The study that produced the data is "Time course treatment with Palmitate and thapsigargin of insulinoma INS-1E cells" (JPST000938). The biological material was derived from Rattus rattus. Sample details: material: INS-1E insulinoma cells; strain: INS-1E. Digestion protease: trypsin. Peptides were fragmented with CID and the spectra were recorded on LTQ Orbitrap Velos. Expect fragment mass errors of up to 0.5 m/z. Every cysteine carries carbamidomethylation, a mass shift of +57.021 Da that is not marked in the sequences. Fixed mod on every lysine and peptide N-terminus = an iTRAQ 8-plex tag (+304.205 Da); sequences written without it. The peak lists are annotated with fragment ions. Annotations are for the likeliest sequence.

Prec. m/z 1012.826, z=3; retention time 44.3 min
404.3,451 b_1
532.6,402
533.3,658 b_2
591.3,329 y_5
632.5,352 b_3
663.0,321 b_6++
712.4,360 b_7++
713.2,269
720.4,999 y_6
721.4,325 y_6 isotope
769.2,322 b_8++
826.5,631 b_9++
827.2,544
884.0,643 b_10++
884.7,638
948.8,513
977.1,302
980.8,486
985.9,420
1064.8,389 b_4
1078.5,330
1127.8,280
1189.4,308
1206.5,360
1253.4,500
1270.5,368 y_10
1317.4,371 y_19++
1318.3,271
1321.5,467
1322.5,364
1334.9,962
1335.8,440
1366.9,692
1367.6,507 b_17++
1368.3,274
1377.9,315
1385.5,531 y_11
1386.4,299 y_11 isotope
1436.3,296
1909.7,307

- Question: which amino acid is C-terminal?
  Arginine, written R.

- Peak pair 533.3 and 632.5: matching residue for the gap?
  Difference 99.2, in line with valine (V) (residue mass 99.1).

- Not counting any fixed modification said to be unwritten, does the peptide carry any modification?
  Yes. Reportable: oxidation on M12.

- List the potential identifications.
  - VEVKPYVLDDQM[+15.9949]CDECQGAR - almost certain